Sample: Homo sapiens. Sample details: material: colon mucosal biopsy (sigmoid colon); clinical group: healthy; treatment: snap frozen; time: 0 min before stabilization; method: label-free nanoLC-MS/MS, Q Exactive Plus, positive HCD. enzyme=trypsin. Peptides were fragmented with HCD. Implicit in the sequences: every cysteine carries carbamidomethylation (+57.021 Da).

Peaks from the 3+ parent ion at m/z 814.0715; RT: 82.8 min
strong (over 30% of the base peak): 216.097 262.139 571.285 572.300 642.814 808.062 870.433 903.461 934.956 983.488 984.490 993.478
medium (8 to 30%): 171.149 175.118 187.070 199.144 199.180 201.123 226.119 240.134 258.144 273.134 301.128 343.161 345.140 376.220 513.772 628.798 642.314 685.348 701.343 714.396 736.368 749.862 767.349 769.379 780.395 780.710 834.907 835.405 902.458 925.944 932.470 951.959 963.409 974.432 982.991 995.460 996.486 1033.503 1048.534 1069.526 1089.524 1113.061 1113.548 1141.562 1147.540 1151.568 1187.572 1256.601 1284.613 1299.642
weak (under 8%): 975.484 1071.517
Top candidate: TNEKVELQELN[Deamidated]DRFANYIDK
Probability: 0.99
PTMs: deamidation on N11; Molecular formula: C106H166N28O38; Mass error: +0.4 ppm; Cleavages seen: 15 of 19; Residues the ladder does not order: T1-N2, L7-Q8, F14-N16
Peaks accounted for:
| m/z | ion |
|---|---|
| 216.097 | b2 |
| 240.134 | int. EK-H2O |
| 258.144 | int. EK |
| 262.139 | y2 |
| 345.140 | b3 |
| 513.772 | y8++ |
| 571.285 | y9++ |
| 572.300 | b5 |
| 628.798 | y10++ |
| 685.348 | y11++ |
| 701.343 | b6 |
| 749.862 | y12++ |
| 808.062 | prec-H2O+++ |
| 870.433 | y7 |
| 925.944 | y15-H2O++ |
| 934.956 | y15++ |
| 951.959 | b16++ |
| 975.484 | y16-H2O++ |
| 984.490 | y16++ |
| 1033.503 | b17++ |
| 1048.534 | y17++ |
| 1071.517 | b9 |
| 1113.061 | y18++ |
| 1141.562 | y9 |
| 1147.540 | b19++ |
| 1256.601 | y10 |
| 1299.642 | b11 |